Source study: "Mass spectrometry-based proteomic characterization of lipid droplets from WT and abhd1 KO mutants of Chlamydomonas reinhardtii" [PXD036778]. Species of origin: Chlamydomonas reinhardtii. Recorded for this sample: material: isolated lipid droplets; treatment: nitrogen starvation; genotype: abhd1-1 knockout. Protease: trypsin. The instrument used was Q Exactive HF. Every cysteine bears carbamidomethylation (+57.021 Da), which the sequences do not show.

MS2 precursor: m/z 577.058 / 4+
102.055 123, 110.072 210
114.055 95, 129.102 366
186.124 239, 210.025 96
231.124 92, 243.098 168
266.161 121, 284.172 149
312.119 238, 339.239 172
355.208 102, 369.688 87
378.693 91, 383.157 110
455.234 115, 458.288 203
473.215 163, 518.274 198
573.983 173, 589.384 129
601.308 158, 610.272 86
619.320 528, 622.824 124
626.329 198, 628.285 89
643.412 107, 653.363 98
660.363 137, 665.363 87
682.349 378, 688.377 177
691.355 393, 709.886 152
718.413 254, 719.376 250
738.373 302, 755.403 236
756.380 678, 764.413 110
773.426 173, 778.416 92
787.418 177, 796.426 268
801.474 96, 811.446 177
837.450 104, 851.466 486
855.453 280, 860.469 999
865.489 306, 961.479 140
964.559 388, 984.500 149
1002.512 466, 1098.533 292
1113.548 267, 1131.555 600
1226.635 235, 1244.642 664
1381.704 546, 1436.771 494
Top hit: [Acetyl]-AESAGKPLKHLEFVHTYAHK
Confidence: 0.99
Competing matches: none
Chemical formula: C106H161N29O29 | Monoisotopic mass: 2304.2015 Da | Bonds covered: 14 of 19
Peak labels:
m/z 284.172: y2
m/z 355.208: y3
m/z 518.274: y4
m/z 619.320: y5
m/z 756.380: y6
m/z 378.693: y6++
m/z 855.453: y7
m/z 1002.512: y8
m/z 1131.555: y9
m/z 1244.642: y10
m/z 622.824: y10++
m/z 1381.704: y11
m/z 691.355: y11++
m/z 755.403: y12++
m/z 860.469: y14++
m/z 573.983: y14+++
m/z 688.377: y18+++
m/z 114.055: b1
m/z 243.098: b2
m/z 796.426: b8
m/z 129.102: y1-H2O
m/z 266.161: y2-H2O
m/z 601.308: y5-H2O
m/z 738.373: y6-H2O
m/z 369.688: y6-H2O++
m/z 984.500: y8-H2O
m/z 1113.548: y9-H2O
m/z 1226.635: y10-H2O
m/z 682.349: y11-H2O++
m/z 851.466: y14-H2O++
m/z 312.119: b3-H2O
m/z 383.157: b4-H2O
m/z 778.416: b8-H2O
m/z 186.124: GK internal
m/z 339.239: KPL internal
m/z 473.215: HTYA internal
m/z 589.384: PLKHL internal
m/z 102.055: immonium E
m/z 110.072: immonium H